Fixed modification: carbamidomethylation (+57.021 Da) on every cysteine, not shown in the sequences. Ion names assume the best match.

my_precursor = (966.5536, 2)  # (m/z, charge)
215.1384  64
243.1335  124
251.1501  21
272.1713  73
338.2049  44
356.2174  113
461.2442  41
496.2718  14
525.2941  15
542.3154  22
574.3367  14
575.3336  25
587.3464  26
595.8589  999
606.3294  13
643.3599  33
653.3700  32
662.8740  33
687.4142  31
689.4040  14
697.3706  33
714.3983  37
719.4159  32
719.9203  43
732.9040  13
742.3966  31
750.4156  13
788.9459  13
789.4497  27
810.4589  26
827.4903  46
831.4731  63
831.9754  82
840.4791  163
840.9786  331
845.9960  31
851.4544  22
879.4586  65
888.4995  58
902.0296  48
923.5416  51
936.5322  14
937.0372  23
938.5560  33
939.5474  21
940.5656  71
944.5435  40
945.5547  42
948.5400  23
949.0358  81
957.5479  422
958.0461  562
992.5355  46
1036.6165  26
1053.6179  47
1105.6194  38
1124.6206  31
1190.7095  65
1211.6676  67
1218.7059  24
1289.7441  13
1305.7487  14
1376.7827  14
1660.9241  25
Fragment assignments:
y2 272.1713
y5 542.3154
y6 643.3599
y7 714.3983
y8 827.4903
y9 940.5656
y11 1190.7095
y11(2+) 595.8589
y12 1305.7487
y12(2+) 653.3700
y13 1376.7827
y15(2+) 788.9459
y17(2+) 902.0296
b2 243.1335
b3 356.2174
b7 742.3966
b8 879.4586
b9 992.5355
b10 1105.6194
b11 1218.7059
b12 1289.7441
b16 1660.9241
y5-17 525.2941
y7-17 697.3706
y8-17 810.4589
y9-17 923.5416
y10-17 1036.6165
y11-17(2+) 587.3464
b3-18 338.2049
a2 215.1384
a8 851.4544
prec-18(2+) 957.5479
prec-17(2+) 958.0461
int HI 251.1501
Rank 1: EILLSADHIIIATGGRPR [0.99]
Calculated monoisotopic mass: 1931.0952 Da
Intensity explained: 69%
Protein: Thioredoxin reductase 2, mitochondrial (TXNRD2, Q9NNW7)
Protein positions: 176-193
Taxon: Homo sapiens

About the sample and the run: The sample material stems from Homo sapiens. Proteolysis: trypsin. Fragmentation method: HCD.